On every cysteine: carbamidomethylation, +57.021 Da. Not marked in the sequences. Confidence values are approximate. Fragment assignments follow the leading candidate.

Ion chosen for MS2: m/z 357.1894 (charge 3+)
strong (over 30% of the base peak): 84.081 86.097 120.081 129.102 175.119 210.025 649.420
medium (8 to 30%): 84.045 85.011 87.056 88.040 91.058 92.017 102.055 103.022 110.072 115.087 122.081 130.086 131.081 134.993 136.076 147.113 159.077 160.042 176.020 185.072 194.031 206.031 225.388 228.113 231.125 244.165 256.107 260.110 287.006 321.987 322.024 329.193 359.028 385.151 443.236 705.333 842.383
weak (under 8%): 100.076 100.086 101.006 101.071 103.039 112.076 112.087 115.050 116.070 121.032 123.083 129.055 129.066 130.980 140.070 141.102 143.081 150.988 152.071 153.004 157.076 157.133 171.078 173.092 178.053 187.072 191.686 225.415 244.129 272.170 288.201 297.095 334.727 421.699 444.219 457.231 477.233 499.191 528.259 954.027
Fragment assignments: immonium K-NH3 84.08, immonium N 87.06, immonium D 88.04, immonium H 110.07, immonium R-NH3 112.09, immonium F 120.08, y1 175.12, y2 272.17, y3 329.19, y7²⁺ 421.70, y4 443.24, y8-NH3²⁺ 477.23, y6 705.33, y7 842.38
Peptide call: VKHFDNGPR, probability 99%
Elemental formula: C47H72N16O13; Calculated mass: 1068.5465 Da; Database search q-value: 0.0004; Observed mass: 1068.546 Da; Order not shown by the fragments: V1-K2, F4-D5

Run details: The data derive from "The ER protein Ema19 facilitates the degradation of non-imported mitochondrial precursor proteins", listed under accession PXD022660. Organisms in this study: Chlamydomonas reinhardtii and Saccharomyces cerevisiae. The proteins underwent trypsin digestion. The peptides were measured on Q Exactive HF. Processing: isotope clusters collapsed and converted to charge 1; other peaks left as measured.